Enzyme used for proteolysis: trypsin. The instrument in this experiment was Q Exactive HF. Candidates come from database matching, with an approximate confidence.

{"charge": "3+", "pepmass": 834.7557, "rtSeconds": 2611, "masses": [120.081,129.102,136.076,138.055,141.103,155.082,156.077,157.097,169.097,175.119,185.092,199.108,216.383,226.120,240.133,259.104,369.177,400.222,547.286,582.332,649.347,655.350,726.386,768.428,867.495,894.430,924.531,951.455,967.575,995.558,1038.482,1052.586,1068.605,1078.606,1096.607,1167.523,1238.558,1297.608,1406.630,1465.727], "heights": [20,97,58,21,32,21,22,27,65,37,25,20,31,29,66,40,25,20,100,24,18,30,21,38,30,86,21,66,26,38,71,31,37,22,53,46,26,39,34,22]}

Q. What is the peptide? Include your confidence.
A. LADRQAIVGATPAAESGPSYPTSSR
Estimated confidence: 0.99

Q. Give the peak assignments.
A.
129.102  internal VG-CO
136.076  Y immonium
141.103  internal PA-CO
155.082  internal GP
157.097  internal VG
169.097  internal PA
175.119  y1
185.092  internal PS
199.108  internal TP
240.133  internal PAA
369.177  internal PAAE
547.286  y5
655.350  b6
768.428  b7
867.495  b8
894.430  y8
924.531  b9
951.455  y9
995.558  b10
1038.482  y10
1068.605  a11
1078.606  b11-H2O
1096.607  b11
1167.523  y11
1238.558  y12
1406.630  y14

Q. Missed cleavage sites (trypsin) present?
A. 1, after R4.